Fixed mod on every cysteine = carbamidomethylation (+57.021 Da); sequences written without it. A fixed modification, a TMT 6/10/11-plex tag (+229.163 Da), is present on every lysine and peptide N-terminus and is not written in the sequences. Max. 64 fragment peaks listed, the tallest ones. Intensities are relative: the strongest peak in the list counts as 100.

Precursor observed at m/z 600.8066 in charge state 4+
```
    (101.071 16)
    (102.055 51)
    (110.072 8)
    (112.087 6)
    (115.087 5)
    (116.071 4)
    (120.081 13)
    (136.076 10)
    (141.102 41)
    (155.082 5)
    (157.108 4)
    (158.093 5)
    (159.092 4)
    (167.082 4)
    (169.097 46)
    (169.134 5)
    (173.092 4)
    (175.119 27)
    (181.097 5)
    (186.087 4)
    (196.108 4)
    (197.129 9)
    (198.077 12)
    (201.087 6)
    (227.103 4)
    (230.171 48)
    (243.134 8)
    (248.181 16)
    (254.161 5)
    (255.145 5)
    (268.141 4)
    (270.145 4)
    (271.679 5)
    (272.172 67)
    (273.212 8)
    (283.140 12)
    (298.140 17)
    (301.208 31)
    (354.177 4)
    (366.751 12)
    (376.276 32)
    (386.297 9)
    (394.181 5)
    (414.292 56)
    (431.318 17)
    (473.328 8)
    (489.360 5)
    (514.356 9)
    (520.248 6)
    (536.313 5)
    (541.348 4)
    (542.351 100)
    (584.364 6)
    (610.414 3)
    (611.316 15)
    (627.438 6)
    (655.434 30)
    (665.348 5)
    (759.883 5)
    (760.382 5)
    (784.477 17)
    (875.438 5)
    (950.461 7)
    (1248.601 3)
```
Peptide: no reliable match

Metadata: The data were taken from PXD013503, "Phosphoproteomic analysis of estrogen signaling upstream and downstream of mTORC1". The material is from Homo sapiens. The sample: strain: MCF-7; material: cells; mixed conditions: estrogen; estrogen plus rapamycin. Instrument: Q Exactive.